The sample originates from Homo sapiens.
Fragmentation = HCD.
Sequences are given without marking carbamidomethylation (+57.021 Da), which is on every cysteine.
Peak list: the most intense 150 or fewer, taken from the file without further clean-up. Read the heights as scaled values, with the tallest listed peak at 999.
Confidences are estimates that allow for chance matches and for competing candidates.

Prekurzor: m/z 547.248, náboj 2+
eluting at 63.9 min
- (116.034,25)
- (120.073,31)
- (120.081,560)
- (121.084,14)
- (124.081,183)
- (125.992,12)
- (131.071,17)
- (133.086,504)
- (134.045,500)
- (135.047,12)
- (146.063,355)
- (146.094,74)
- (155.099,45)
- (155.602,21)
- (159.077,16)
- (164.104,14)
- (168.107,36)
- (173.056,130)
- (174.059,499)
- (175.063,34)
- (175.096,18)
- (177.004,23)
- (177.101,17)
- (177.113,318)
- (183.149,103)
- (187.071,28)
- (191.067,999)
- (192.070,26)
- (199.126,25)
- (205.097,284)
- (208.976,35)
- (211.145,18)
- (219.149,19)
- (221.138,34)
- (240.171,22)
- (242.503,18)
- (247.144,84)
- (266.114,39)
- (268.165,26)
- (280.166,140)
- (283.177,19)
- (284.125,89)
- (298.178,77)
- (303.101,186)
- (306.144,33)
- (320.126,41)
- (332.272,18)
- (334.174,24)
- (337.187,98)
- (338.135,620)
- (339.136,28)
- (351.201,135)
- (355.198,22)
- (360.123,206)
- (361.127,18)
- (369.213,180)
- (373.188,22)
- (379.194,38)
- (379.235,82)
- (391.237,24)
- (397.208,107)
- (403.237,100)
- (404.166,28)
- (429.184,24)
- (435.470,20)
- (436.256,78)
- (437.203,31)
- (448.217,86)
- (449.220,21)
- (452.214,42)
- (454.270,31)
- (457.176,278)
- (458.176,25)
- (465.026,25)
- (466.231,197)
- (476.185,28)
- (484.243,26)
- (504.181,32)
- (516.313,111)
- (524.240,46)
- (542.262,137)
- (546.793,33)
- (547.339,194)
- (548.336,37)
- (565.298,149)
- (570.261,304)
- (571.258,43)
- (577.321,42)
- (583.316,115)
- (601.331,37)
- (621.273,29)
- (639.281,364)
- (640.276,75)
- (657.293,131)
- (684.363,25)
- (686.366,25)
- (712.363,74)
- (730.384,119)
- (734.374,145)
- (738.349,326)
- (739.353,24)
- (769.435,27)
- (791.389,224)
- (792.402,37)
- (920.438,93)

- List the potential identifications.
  {"(+42.01)-MEGPLSVFGD": 0.99}

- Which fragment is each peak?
  116.034: y1-18; 120.081: imm(F); 121.084: imm(F) M+1; 134.045: y1; 135.047: y1 M+1; 146.063: a1; 159.077: int. EG-28; 173.056: y2-18; 174.059: b1; 175.063: b1 M+1; 177.101: int. FG-28; 183.149: int. PL-28; 187.071: int. EG; 191.067: y2; 192.070: y2 M+1; 205.097: int. FG; 211.145: int. PL; 219.149: int. VF-28; 247.144: int. VF; 266.114: int. EGP-18; 268.165: int. GPL; 280.166: int. PLS-18; 284.125: int. EGP; 298.178: int. PLS; 303.101: b2; 320.126: y3-18; 334.174: int. SVF; 338.135: y3; 339.136: y3 M+1; 355.198: int. GPLS; 360.123: b3; 361.127: b3 M+1; 397.208: int. EGPL; 429.184: a4; 437.203: y4; 457.176: b4; 458.176: b4 M+1; 524.240: y5; 542.262: a5; 570.261: b5; 639.281: b6-18; 657.293: b6; 734.374: y7; 738.349: b7-18; 739.353: b7-18 M+1; 791.389: y8; 920.438: y9

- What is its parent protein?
  T-complex protein 1 subunit alpha (TCP1, P17987), residues 1 to 10.

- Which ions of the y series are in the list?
  y1, y2, y3, y4, y5, y7, y8 and y9.

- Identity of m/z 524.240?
  Ion: y5. m/z: 524.240. Corresponds to the last 5 residues (SVFGD), charge 1+.